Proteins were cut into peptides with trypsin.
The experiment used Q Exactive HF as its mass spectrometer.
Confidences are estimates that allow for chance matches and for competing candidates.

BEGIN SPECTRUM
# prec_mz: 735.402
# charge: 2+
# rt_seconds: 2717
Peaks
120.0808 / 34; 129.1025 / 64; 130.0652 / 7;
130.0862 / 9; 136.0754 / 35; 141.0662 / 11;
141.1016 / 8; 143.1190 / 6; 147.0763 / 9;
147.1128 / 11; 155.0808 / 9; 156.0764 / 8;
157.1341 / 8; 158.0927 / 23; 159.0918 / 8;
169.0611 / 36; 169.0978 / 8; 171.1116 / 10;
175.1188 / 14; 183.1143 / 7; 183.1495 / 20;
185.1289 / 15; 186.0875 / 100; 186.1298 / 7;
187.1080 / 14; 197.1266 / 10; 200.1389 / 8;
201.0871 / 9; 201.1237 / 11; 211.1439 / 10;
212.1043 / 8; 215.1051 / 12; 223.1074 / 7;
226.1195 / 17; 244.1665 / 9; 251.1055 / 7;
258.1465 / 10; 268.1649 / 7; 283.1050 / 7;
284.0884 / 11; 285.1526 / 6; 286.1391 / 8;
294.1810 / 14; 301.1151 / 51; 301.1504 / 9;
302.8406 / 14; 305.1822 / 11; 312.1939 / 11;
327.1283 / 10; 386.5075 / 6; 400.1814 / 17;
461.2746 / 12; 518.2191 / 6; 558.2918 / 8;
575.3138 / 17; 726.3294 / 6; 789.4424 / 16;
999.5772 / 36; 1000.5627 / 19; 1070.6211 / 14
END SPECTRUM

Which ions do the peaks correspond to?
y1-H2O: 129.1025
y1-NH3: 130.0862
int AP-CO: 141.1016
int VA-CO: 143.1190
y1: 147.1128
a2: 158.0927
b2-NH3: 169.0611
int AP: 169.0978
int VA: 171.1116
int PI-CO: 183.1495
b2: 186.0875
int VS: 187.1080
y2-H2O: 200.1389
y2-NH3: 201.1237
int PI: 211.1439
int VSA: 258.1465
int VAP: 268.1649
b3-H2O: 283.1050
b3-NH3: 284.0884
int ADV: 286.1391
int PIT-H2O: 294.1810
b3: 301.1151
y3: 305.1822
int PIT: 312.1939
b4: 400.1814
y5: 461.2746
y6-NH3: 558.2918
y6: 575.3138
y8: 789.4424
y10: 999.5772
y11: 1070.6211

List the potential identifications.
NADVAPITINGVSAK
Assignment confidence: 0.99